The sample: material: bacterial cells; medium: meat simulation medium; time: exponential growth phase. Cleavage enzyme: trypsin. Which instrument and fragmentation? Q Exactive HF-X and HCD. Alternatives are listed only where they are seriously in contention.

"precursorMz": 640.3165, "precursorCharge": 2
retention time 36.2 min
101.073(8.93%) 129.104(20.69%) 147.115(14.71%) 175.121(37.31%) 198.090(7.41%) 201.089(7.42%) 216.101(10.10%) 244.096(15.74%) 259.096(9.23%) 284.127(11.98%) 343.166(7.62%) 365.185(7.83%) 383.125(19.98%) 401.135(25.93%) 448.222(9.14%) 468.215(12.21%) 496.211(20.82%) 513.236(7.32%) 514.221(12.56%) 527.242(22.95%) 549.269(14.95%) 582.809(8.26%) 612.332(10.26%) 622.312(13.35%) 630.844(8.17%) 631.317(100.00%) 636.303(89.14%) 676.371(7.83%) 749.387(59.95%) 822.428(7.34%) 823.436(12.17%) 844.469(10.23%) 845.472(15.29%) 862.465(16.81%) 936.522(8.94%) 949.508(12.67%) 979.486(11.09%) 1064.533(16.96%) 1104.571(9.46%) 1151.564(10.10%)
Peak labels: y_1+ +R (175.12), y_4+ +ASD (448.22), y_5+ +T (549.27), y_6+ +S (636.30), y_7+ +I (749.39), y_8+ +L (862.47), y_9+ +S (949.51), y_10+ +D (1064.53), y_11+ +S (1151.56), b_2+ +QS (216.10), y_8-H2O+ (844.47), b_2-H2O+ (198.09), b_4-NH3+ (401.14), b_5-H2O+ (513.24), b_5-NH3+ (514.22), a_1+ (101.07), prec-H2O++ (631.32)
Rank 1: QSDSLISTASDR [0.99]
Mods: none | Theoretical neutral mass: 1278.6052 Da | Matched intensity: 61% | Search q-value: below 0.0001 | Observed mass: 1278.618 Da